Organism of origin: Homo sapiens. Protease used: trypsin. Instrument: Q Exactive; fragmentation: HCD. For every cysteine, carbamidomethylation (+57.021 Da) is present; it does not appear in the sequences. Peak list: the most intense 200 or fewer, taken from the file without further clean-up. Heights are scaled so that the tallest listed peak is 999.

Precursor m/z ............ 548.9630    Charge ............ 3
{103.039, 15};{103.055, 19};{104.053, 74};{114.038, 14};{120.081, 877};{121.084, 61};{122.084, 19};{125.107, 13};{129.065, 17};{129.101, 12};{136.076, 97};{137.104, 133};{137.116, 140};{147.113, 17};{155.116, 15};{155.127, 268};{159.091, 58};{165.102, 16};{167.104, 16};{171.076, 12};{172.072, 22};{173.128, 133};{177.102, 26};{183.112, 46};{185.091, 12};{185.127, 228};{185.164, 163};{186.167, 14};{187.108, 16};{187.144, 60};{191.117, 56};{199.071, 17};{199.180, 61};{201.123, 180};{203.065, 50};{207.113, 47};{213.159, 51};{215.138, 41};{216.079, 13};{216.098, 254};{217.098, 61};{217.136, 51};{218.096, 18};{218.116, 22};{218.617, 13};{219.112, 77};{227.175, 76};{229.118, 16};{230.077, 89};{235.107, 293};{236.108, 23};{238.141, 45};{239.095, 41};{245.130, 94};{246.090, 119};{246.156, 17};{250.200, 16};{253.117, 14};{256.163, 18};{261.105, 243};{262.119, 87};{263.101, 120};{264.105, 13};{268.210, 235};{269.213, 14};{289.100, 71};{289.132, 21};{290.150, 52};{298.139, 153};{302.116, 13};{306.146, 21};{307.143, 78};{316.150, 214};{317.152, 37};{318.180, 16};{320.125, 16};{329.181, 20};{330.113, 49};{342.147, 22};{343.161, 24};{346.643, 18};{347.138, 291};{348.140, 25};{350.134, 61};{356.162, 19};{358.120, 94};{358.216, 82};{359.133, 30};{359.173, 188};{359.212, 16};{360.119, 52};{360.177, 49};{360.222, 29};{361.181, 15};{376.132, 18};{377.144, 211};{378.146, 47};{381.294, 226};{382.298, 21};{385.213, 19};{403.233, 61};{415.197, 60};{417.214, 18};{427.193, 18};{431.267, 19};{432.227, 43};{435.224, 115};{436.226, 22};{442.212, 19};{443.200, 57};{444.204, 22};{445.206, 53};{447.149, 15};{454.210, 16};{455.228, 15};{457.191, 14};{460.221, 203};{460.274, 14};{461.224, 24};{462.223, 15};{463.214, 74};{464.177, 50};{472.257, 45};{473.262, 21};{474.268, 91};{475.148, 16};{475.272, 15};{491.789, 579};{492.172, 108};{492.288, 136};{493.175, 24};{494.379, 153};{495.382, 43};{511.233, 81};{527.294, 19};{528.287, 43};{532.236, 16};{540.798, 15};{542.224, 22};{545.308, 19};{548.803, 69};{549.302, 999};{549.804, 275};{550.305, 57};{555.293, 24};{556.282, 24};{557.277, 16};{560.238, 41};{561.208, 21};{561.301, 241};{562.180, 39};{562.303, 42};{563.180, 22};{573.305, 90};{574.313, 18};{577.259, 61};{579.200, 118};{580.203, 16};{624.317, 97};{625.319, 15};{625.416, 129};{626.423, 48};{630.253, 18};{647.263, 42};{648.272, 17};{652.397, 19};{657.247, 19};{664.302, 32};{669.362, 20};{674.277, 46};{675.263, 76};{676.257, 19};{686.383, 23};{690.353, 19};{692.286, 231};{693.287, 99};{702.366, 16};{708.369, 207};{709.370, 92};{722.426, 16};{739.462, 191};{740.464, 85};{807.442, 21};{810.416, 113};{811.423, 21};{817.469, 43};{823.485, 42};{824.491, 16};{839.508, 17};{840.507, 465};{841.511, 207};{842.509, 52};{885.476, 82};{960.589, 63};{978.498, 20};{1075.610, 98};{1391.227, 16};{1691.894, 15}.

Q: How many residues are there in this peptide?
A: 14 residues in total.

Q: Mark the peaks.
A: 104.053 = immonium M, 120.081 = immonium F, 121.084 = immonium F isotope, 137.116 = y1-H2O, 155.127 = y1, 173.128 = a2, 183.112 = b2-H2O, 201.123 = b2, 250.200 = y2-H2O, 268.210 = y2, 269.213 = y2 isotope, 298.139 = b3-H2O, 316.150 = b3, 317.152 = b3 isotope, 329.181 = int(ITN), 343.161 = int(NDI), 347.138 = int(TNM), 348.140 = int(TNM) isotope, 350.134 = int(SDF), 358.216 = int(MLL), 359.173 = int(NML), 360.177 = int(NML) isotope, 361.181 = int(NML) 2nd isotope, 377.144 = int(DFN), 378.146 = int(DFN) isotope, 381.294 = y3, 382.298 = y3 isotope, 435.224 = a4, 436.226 = a4 isotope, 445.206 = b4-H2O, 460.221 = int(ITNM), 461.224 = int(ITNM) isotope, 462.223 = int(ITNM) 2nd isotope, 463.214 = b4, 464.177 = int(SDFN), 472.257 = int(NMLL), 473.262 = int(NMLL) isotope, 492.172 = int(DFND), 493.175 = int(DFND) isotope, 494.379 = y4, 495.382 = y4 isotope, 560.238 = b5-NH3, 577.259 = b5, 625.416 = y5, 626.423 = y5 isotope, 674.277 = b6-H2O, 675.263 = b6-NH3, 692.286 = b6, 693.287 = b6 isotope, 739.462 = y6, 740.464 = y6 isotope, 823.485 = y7-NH3, 824.491 = y7-NH3 isotope, 840.507 = y7, 841.511 = y7 isotope, 842.509 = y7 2nd isotope

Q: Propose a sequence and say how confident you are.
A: LSDFNDITNMLLLK[Label:13C(6)15N(2)] [99%]

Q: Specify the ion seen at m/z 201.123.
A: The signal at m/z 201.123 is annotated b2: the first 2 residues (LS), charge 1+.

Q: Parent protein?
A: DNA-dependent protein kinase catalytic subunit (PRKDC, P78527), residues 3656 to 3669.